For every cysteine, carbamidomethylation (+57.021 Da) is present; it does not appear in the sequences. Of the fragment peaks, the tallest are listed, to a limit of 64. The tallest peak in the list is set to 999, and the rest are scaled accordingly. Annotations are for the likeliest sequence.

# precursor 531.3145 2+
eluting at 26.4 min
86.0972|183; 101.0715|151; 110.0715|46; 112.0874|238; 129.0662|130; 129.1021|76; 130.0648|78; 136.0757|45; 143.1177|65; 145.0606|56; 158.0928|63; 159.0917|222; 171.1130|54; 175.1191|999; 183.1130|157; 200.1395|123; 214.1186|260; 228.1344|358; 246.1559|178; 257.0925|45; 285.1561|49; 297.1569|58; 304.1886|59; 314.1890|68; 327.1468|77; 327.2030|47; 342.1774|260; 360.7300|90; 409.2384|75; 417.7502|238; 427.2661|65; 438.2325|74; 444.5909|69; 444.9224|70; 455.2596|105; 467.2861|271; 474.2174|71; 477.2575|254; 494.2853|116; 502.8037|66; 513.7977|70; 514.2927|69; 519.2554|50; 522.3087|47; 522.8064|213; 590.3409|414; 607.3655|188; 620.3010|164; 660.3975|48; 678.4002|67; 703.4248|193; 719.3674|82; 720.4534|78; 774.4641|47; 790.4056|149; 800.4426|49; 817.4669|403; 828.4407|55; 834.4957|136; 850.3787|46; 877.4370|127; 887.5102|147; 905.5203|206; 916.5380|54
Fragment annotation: 175.1191 y1 +R, 494.2853 y3 +YR, 607.3655 y4 +I, 304.1886 y4++, 720.4534 y5 +I, 360.7300 y5++, 834.4957 y6 +N, 417.7502 y6++, 467.2861 y7++ +V, 502.8037 y8++ +A, 129.0662 b2 +GA, 228.1344 b3 +V, 342.1774 b4 +N, 455.2596 b5 +I, 887.5102 b8 +IYR, 158.0928 y1-NH3, 477.2575 y3-NH3, 590.3409 y4-NH3, 703.4248 y5-NH3, 817.4669 y6-NH3, 409.2384 y6-NH3++, 916.5380 y7-NH3, 438.2325 b5-NH3, 101.0715 a2, 200.1395 a3, 427.2661 a5, 522.3087 parent-H2O++, 522.8064 parent-NH3++, 143.1177 int(AV-CO), 171.1130 int(AV), 214.1186 int(VN), 285.1561 int(AVN), 327.2030 int(VNI), 86.0972 Imm-L/I, 112.0874 Imm-R-NH3, 136.0757 Imm-Y
Match: GAVNIIYRR [high]
Modified residues: none | Molecular formula: C47H80N16O12 | Precursor mass error: +0.3 ppm | Intensity explained: 72% | Bond coverage: 7 of 8 | Source protein: Propionyl-CoA carboxylase beta chain (PCCase) (Propanoyl-CoA:carbon dioxide ligase) (pcc, Q0RRE6) | Location: 403-411 | Organism: Frankia alni | Measured neutral mass: 1060.614 Da
Another precursor seems to contribute: WSAVTSADAR [z=2] - 246.1559 y2, 519.2554 y5, 620.3010 y6, 719.3674 y7, 790.4056 y8, 877.4370 y9

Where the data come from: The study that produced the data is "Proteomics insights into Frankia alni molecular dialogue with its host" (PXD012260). The sample material stems from Frankia alni ACN14a. Recorded for this sample: strain: ACN14a. Enzymatic digestion was performed using trypsin. Instrument = Q Exactive.